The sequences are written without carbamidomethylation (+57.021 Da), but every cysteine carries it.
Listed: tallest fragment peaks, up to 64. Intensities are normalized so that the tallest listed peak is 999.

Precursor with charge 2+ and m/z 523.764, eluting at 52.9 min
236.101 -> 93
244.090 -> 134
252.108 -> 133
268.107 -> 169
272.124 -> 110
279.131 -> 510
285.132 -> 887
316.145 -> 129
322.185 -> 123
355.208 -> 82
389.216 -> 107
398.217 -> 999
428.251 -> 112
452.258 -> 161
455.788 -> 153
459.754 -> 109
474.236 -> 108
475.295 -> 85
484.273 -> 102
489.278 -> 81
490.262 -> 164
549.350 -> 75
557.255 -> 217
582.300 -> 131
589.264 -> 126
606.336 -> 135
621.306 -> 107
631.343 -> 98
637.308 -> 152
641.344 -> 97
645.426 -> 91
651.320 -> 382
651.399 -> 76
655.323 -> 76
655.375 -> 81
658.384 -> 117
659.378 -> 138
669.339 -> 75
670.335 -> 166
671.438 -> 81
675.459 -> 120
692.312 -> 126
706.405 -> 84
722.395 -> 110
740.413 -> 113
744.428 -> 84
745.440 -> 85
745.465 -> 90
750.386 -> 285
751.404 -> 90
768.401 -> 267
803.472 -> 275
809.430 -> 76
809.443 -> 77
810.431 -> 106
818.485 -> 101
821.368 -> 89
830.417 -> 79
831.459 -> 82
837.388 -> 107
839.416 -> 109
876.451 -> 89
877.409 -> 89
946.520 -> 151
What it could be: {"FHIPSSVPY": "98%"}
PTMs: none
Calculated monoisotopic mass: 1045.5233 Da
Explained intensity: 37%
From protein: Angiotensin-converting enzyme (ACE, P12821)
Residues: 1117-1125
Observed mass: 1045.513 Da
Residues whose order the peaks leave open: F1-H2, P4-S5, P8-Y9
Ions assigned:
236.101 -> 93 [none]
244.090 -> 134 [none]
252.108 -> 133 [none]
268.107 -> 169 [none]
272.124 -> 110 [int(PSS)]
279.131 -> 510 [y2]
285.132 -> 887 [b2]
316.145 -> 129 [none]
322.185 -> 123 [none]
355.208 -> 82 [none]
389.216 -> 107 [none]
398.217 -> 999 [b3]
428.251 -> 112 [none]
452.258 -> 161 [none]
455.788 -> 153 [none]
459.754 -> 109 [none]
474.236 -> 108 [none]
475.295 -> 85 [none]
484.273 -> 102 [none]
489.278 -> 81 [none]
490.262 -> 164 [none]
549.350 -> 75 [none]
557.255 -> 217 [none]
582.300 -> 131 [b5]
589.264 -> 126 [none]
606.336 -> 135 [none]
621.306 -> 107 [none]
631.343 -> 98 [none]
637.308 -> 152 [none]
641.344 -> 97 [none]
645.426 -> 91 [none]
651.320 -> 382 [b6-H2O]
651.399 -> 76 [none]
655.323 -> 76 [none]
655.375 -> 81 [none]
658.384 -> 117 [none]
659.378 -> 138 [none]
669.339 -> 75 [b6]
670.335 -> 166 [none]
671.438 -> 81 [none]
675.459 -> 120 [none]
692.312 -> 126 [none]
706.405 -> 84 [none]
722.395 -> 110 [none]
740.413 -> 113 [none]
744.428 -> 84 [none]
745.440 -> 85 [none]
745.465 -> 90 [none]
750.386 -> 285 [b7-H2O]
751.404 -> 90 [none]
768.401 -> 267 [b7]
803.472 -> 275 [none]
809.430 -> 76 [none]
809.443 -> 77 [none]
810.431 -> 106 [none]
818.485 -> 101 [none]
821.368 -> 89 [none]
830.417 -> 79 [none]
831.459 -> 82 [none]
837.388 -> 107 [none]
839.416 -> 109 [none]
876.451 -> 89 [none]
877.409 -> 89 [none]
946.520 -> 151 [none]

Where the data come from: Species sampled: Homo sapiens. Recorded for this sample: material: esophagogastric junction tissue. The digest was prepared with trypsin. MS/MS acquired on autoflex.